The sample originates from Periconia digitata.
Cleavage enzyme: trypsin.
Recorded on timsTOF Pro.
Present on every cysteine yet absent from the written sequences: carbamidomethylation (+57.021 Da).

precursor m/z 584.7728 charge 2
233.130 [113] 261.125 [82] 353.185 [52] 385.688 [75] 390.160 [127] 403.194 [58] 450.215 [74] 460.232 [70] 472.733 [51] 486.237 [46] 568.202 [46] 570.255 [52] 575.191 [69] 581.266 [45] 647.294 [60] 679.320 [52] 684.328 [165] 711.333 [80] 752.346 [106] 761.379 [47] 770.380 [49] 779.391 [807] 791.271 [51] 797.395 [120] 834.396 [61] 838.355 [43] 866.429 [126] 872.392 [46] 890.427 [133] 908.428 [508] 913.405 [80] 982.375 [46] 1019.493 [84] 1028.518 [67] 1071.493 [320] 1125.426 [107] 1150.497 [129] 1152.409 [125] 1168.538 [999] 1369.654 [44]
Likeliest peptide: PYEPTAEFSK (0.75)
Neutral mass: 1167.531 Da
Ions assigned: {"233.130": "a2", "261.125": "b2", "390.160": "b3", "570.255": "b5-H2O", "761.379": "y7-H2O", "779.391": "y7", "890.427": "y8-H2O", "908.428": "y8", "1071.493": "y9", "1168.538": "p"}